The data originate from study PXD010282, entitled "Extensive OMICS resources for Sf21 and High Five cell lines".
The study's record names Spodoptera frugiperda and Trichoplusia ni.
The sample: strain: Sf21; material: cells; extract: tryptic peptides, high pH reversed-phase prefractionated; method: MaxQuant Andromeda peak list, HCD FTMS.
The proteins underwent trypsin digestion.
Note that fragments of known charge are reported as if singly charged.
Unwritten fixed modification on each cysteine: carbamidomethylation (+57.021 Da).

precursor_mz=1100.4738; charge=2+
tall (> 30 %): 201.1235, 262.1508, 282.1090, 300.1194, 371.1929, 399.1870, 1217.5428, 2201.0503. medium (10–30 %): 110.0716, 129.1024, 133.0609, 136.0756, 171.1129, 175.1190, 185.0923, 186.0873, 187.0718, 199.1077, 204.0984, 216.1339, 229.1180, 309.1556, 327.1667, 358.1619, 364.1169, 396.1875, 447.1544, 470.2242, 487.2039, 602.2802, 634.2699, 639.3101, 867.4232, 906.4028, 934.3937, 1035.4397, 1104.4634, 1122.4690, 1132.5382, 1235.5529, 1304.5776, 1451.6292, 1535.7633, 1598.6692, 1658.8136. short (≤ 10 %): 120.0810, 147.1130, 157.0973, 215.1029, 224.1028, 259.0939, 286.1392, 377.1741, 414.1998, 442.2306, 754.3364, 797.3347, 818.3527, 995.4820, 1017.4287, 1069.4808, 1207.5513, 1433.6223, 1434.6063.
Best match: DIEEFYHTSISEM[Oxidation]PSDVAN (99%)
PTMs: oxidation on M13
Elemental formula: C94H138N22O37S
Matched intensity: 58%
Measured neutral mass: 2198.933 Da
Peptide ends: one end was not made by the enzyme
Stretches of unproven order: D1-I2, S11-E12, P14-V17
Peaks accounted for: 300.1194: int. PSD, 201.1235: a2, 399.1870: int. PSDV, 1217.5428: b10-H2O, 282.1090: int. PSD-H2O, 602.2802: y6, 1035.4397: b8, 1104.4634: b9-H2O, 470.2242: int. PSDVA, 204.0984: y2, 133.0609: y1, 934.3937: b7, 229.1180: b2, 1598.6692: b13, 110.0716: H immonium, 906.4028: a7, 1122.4690: b9, 1451.6292: b12, 487.2039: b4, 1235.5529: b10, 358.1619: b3, 187.0718: y2-NH3, 447.1544: int. M[Oxidation]PSD, 634.2699: b5, 1304.5776: b11-H2O, 136.0756: Y immonium, 364.1169: int. SEM[Oxidation], 186.0873: y2-H2O, 1017.4287: b8-H2O, 120.0810: F immonium, 286.1392: y3-NH3, 1433.6223: b12-H2O, 797.3347: b6